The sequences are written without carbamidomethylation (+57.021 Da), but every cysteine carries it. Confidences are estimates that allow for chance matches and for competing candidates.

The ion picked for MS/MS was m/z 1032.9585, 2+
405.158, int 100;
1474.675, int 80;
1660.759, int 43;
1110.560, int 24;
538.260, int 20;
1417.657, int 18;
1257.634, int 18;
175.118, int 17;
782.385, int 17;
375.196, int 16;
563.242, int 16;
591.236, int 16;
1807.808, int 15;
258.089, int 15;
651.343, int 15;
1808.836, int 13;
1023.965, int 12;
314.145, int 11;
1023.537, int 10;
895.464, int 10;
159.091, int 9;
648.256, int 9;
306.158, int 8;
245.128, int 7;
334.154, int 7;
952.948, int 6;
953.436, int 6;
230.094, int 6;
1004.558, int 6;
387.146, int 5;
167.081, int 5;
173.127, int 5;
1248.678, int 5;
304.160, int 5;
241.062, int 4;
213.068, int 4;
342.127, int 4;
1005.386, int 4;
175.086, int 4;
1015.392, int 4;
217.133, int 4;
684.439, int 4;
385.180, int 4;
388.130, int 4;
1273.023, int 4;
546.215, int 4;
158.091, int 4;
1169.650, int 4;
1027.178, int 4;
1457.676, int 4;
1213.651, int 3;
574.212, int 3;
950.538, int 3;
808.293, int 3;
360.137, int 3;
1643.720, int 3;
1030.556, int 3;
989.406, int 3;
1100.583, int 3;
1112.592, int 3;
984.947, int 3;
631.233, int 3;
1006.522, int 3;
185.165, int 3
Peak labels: {"158.091": "y1-NH3", "159.091": "immonium W", "175.118": "y1", "217.133": "internal-PF-CO", "230.094": "a2", "245.128": "internal-PF", "258.089": "b2", "304.160": "y2", "306.158": "internal-FW-CO", "334.154": "internal-FW", "375.196": "y3", "387.146": "b3-H2O", "405.158": "b3", "538.260": "y4", "563.242": "a4", "591.236": "b4", "648.256": "b5", "651.343": "y5", "782.385": "y6", "808.293": "b6", "895.464": "y7", "952.948": "y15++", "953.436": "y15++ isotope", "1023.537": "y8", "1110.560": "y9", "1257.634": "y10", "1417.657": "y11", "1474.675": "y12", "1643.720": "y13-NH3", "1660.759": "y13", "1807.808": "y14", "1808.836": "y14 isotope"}
Top hit: CPFWGCFSQLMLYAER
Assignment confidence: 99%
Modified residues: only the fixed ones | Molecular formula: C94H133N23O24S3 | Matched intensity: 80% | Protein: Transmembrane protein 101 (TMEM101, Q96IK0) | Residues: 26-41 | Measured neutral mass: 2063.902 Da

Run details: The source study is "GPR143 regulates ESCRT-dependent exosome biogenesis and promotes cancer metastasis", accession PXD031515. The material is from Homo sapiens. For these measurements the instrument was Q Exactive.